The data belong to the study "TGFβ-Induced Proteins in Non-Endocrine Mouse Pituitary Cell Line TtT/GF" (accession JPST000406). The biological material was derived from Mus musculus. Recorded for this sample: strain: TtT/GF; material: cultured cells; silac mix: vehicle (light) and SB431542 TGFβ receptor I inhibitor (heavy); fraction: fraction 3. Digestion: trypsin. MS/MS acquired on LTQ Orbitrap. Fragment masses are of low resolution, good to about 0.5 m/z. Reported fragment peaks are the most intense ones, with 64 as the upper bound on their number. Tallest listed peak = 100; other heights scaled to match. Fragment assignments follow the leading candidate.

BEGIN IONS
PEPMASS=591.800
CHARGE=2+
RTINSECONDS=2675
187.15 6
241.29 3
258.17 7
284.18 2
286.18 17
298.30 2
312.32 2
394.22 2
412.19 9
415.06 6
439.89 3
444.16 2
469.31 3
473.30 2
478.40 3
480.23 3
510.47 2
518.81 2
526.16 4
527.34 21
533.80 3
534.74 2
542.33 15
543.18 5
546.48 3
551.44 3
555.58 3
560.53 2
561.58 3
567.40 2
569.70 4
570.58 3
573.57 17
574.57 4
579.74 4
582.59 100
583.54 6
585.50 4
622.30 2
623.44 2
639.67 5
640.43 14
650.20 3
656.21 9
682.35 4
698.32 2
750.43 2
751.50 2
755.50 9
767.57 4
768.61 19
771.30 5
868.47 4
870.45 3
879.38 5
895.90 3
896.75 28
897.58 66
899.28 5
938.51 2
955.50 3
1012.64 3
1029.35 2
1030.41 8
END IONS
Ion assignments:
ion	m/z
y(2) +MK[Label:13C(6)]	284.18
y(3) +Q	412.19
y(4) +D	527.34
y(5) +I	640.43
y(6) +Q	768.61
y(7) +E	897.58
y(8)²⁺ +W	542.33
b(2) +VW	286.18
b(3) +E	415.06
b(5) +QI	656.21
b(6) +D	771.30
b(7) +Q	899.28
b(8) +M	1030.41
y(3)-H2O	394.22
y(5)-H2O	622.30
y(7)-H2O	879.38
b(4)-NH3	526.16
a(2)	258.17
parent-H2O²⁺	582.59
Sequence: VWEQIDQMK[Label:13C(6)]
ID confidence: 99%
Matched intensity: 63%
Backbone bonds with an ion: 8 of 8
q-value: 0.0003
Species: Mus musculus
Measured neutral mass: 1181.585 Da
Residues whose order the peaks leave open: none